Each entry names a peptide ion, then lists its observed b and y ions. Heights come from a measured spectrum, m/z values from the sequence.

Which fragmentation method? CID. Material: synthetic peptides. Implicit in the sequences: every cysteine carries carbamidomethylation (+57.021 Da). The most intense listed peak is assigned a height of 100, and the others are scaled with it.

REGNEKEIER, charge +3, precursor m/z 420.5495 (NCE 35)
BEGIN PEAKS
(175.1190, 38) = y1
(209.1264, 2) = y3^2
(273.6477, 2) = y4^2
(286.1510, 8) = b2
(304.1616, 12) = y2
(337.6952, 26) = y5^2
(343.1725, 18) = b3
(357.6801, 6) = b6^2
(402.2165, 32) = y6^2
(417.2456, 8) = y3
(457.2154, 28) = b4
(459.2380, 4) = y7^2
(478.7434, 10) = b8^2
(487.7487, 8) = y8^2
(543.2647, 16) = b9^2
(546.2882, 100) = y4
(552.2700, 10) = y9^2
(586.2579, 66) = b5
(674.3832, 6) = y5
(714.3529, 12) = b6
END PEAKS

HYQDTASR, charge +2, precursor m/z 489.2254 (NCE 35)
BEGIN PEAKS
(175.1190, 3) = y1
(262.1510, 2) = y2
(272.6111, 32) = b4^2
(301.1295, 65) = b2
(323.1350, 2) = b5^2
(333.1881, 1) = y3
(402.1696, 1) = b7^2
(420.6960, 6) = y7^2
(429.1881, 3) = b3
(434.2358, 42) = y4
(544.2150, 29) = b4
(549.2627, 19) = y5
(645.2627, 4) = b5
(677.3213, 100) = y6
(716.2998, 3) = b6
(803.3318, 4) = b7
(840.3846, 65) = y7
END PEAKS

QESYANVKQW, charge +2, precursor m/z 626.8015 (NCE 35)
BEGIN PEAKS
(205.0972, 19) = y1
(258.1085, 10) = b2
(333.1557, 25) = y2
(345.1405, 4) = b3
(373.2032, 2) = y6^2
(454.7349, 4) = y7^2
(460.7273, 2) = b8^2
(461.2507, 100) = y3
(498.2509, 12) = y8^2
(508.2038, 6) = b4
(524.7565, 22) = b9^2
(560.3191, 38) = y4
(579.2409, 7) = b5
(674.3621, 55) = y5
(693.2839, 4) = b6
(745.3992, 39) = y6
(792.3522, 18) = b7
(908.4625, 12) = y7
(920.4472, 19) = b8
(995.4945, 36) = y8
(1048.5059, 10) = b9
END PEAKS

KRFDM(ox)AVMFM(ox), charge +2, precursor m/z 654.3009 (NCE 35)
BEGIN PEAKS
(285.2033, 4) = b2
(313.1216, 68) = y2
(432.2718, 9) = b3
(444.1621, 53) = y3
(498.2437, 15) = b8^2
(543.2305, 9) = y4
(547.2987, 60) = b4
(571.7779, 100) = b9^2
(590.2534, 28) = y9^2
(614.2676, 28) = y5
(694.3341, 9) = b5
(761.3030, 28) = y6
(765.3712, 11) = b6
(864.4396, 87) = b7
(995.4801, 77) = b8
(1023.3984, 2) = y8
(1142.5486, 34) = b9
(1179.4995, 2) = y9
END PEAKS

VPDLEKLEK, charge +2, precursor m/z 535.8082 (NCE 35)
BEGIN PEAKS
(197.1284, 1) = b2
(312.1554, 2) = b3
(389.2395, 3) = y3
(425.2395, 2) = b4
(437.7477, 9) = y7^2
(486.2740, 100) = y8^2
(517.3344, 6) = y4
(554.2820, 1) = b5
(646.3770, 3) = y5
(759.4611, 7) = y6
(874.4880, 10) = y7
(924.5037, 4) = b8
(971.5408, 4) = y8
END PEAKS

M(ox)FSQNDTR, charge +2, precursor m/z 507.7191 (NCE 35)
BEGIN PEAKS
(175.1190, 6) = y1
(276.1666, 88) = y2
(295.1111, 38) = b2
(360.6672, 17) = y6^2
(382.1431, 15) = b3
(391.1936, 12) = y3
(434.2014, 6) = y7^2
(624.2446, 6) = b5
(633.2951, 33) = y5
(720.3271, 100) = y6
(739.2715, 56) = b6
(840.3193, 4) = b7
(867.3955, 8) = y7
END PEAKS

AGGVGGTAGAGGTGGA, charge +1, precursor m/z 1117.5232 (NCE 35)
BEGIN PEAKS
(419.1885, 2) = y6
(490.2256, 7) = y7
(500.2463, 5) = b7
(547.2471, 34) = y8
(618.2842, 43) = y9
(628.3049, 13) = b9
(699.3420, 14) = b10
(719.3318, 23) = y10
(756.3635, 21) = b11
(776.3533, 22) = y11
(813.3849, 15) = b12
(833.3748, 100) = y12
(914.4326, 41) = b13
(932.4432, 9) = y13
(971.4541, 21) = b14
(989.4647, 59) = y14
(1028.4756, 51) = b15
(1046.4861, 11) = y15
END PEAKS

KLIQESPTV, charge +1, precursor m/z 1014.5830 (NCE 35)
BEGIN PEAKS
(316.1867, 7) = y3
(355.2704, 6) = b3
(403.2187, 6) = y4
(483.3289, 7) = b4
(532.2613, 2) = y5
(612.3715, 28) = b5
(660.3199, 8) = y6
(699.4036, 100) = b6
(773.4039, 10) = y7
(796.4564, 10) = b7
(886.4880, 3) = y8
(897.5040, 32) = b8
END PEAKS

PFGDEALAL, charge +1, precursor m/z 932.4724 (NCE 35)
BEGIN PEAKS
(302.1499, 2) = b3
(316.2231, 2) = y3
(417.1768, 61) = b4
(516.3028, 1) = y5
(546.2195, 15) = b5
(617.2566, 22) = b6
(688.3512, 7) = y7
(730.3406, 65) = b7
(801.3777, 100) = b8
(835.4196, 2) = y8
END PEAKS

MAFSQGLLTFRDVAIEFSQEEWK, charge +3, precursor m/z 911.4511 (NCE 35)
BEGIN PEAKS
(296.1423, 1) = y4^2
(333.1921, 11) = y2
(350.1533, 3) = b3
(360.1716, 2) = y5^2
(403.6876, 2) = y6^2
(437.1853, 4) = b4
(462.2347, 9) = y3
(477.2218, 2) = y7^2
(541.7431, 3) = y8^2
(565.2439, 10) = b5
(591.2773, 27) = y4
(598.2852, 13) = y9^2
(622.2654, 2) = b6
(626.8290, 40) = b11^2
(633.8037, 8) = y10^2
(683.3379, 6) = y11^2
(684.3425, 19) = b12^2
(719.3359, 50) = y5
(733.8766, 31) = b13^2
(735.3494, 9) = b7
(740.8514, 6) = y12^2
(769.3952, 60) = b14^2
(806.3679, 76) = y6
(818.9019, 16) = y13^2
(825.9373, 38) = b15^2
(848.4335, 11) = b8
(890.4586, 100) = b16^2
(892.4361, 23) = y14^2
(942.9600, 19) = y15^2
(949.4811, 6) = b9
(953.4363, 75) = y7
(963.9927, 22) = b17^2
(999.5020, 28) = y16^2
(1007.5088, 40) = b18^2
(1056.0441, 8) = y17^2
(1071.5381, 39) = b19^2
(1082.4789, 84) = y8
(1084.5548, 72) = y18^2
(1096.5496, 6) = b10
(1136.0593, 44) = b20^2
(1148.5841, 21) = y19^2
(1192.1001, 17) = y20^2
(1195.5630, 42) = y9
(1200.5807, 60) = b21^2
(1252.6506, 12) = b11
(1265.6343, 44) = y21^2
(1266.6001, 58) = y10
(1293.6204, 27) = b22^2
(1301.1528, 4) = y22^2
(1367.6776, 3) = b12
(1466.7461, 5) = b13
(1480.6954, 4) = y12
(1537.7832, 8) = b14
(1650.8672, 7) = b15
(1779.9098, 3) = b16
END PEAKS

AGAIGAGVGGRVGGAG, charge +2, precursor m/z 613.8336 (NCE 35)
BEGIN PEAKS
(200.1030, 4) = b3
(204.0979, 1) = y3
(261.1194, 4) = y4
(313.1870, 6) = b4
(360.1878, 8) = y5
(370.2085, 6) = b5
(434.2434, 3) = b11^2
(441.2456, 14) = b6
(457.7438, 3) = y12^2
(483.7776, 3) = b12^2
(498.2671, 10) = b7
(512.2883, 10) = b13^2
(514.2858, 14) = y13^2
(516.2889, 7) = y6
(540.7991, 19) = b14^2
(549.8044, 5) = y14^2
(573.3104, 29) = y7
(576.3176, 62) = b15^2
(578.3151, 3) = y15^2
(597.3355, 29) = b8
(630.3318, 100) = y8
(654.3569, 11) = b9
(711.3784, 4) = b10
(729.4002, 18) = y9
(786.4217, 50) = y10
(857.4588, 15) = y11
(867.4796, 20) = b11
(914.4802, 47) = y12
(966.5479, 17) = b12
(1023.5694, 5) = b13
(1027.5643, 1) = y13
END PEAKS

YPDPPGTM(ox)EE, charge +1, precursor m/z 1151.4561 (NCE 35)
BEGIN PEAKS
(627.2773, 1) = b6
(679.2603, 11) = y6
(728.3250, 5) = b7
(776.3131, 100) = y7
(875.3604, 5) = b8
(891.3400, 10) = y8
(988.3928, 4) = y9
(1004.4030, 10) = b9
END PEAKS